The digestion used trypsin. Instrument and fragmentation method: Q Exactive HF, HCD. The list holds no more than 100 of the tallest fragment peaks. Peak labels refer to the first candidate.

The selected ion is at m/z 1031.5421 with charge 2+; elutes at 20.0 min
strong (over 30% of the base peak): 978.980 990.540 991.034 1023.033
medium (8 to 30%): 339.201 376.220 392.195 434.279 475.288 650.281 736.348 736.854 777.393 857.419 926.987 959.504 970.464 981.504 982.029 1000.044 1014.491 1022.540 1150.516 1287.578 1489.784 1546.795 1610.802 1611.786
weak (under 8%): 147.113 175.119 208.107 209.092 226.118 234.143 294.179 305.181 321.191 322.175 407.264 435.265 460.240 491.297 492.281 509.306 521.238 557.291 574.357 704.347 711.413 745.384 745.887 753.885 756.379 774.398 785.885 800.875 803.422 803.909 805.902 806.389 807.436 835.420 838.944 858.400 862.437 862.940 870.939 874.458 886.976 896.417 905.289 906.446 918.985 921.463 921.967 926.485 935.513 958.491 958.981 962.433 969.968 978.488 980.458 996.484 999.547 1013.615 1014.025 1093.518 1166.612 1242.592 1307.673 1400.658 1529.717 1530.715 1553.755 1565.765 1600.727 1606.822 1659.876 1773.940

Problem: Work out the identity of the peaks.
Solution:
  147.113 y1
  208.107 b2-H2O
  209.092 b2-NH3
  226.118 b2
  234.143 y2
  305.181 y3
  321.191 b3-H2O
  322.175 b3-NH3
  339.201 b3
  376.220 y4
  434.279 b4-H2O
  435.265 b4-NH3
  475.288 y5
  491.297 b5-H2O
  492.281 b5-NH3
  509.306 b5
  574.357 y6
  711.413 y7
  736.348 b13-NH3^2
  736.854 b13-NH3^2+i
  777.393 y14^2
  785.885 b14-NH3^2
  805.902 y15^2
  835.420 b15-NH3^2
  862.437 y16^2
  862.940 y16^2+i
  870.939 b16-NH3^2
  906.446 b17-NH3^2
  918.985 y17^2
  958.491 b18^2
  958.981 y18-NH3^2
  999.547 prec-CH4SO^2
  1000.044 prec-CH4SO^2+i
  1022.540 prec-H2O^2
  1023.033 prec-NH3^2
  1489.784 y14-CH4SO
  1546.795 y15-CH4SO
  1553.755 y14
  1610.802 y15
  1659.876 y16-CH4SO

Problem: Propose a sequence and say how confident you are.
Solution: QPLLGPPESM[Oxidation]REHVVAASK
Conf.: almost certain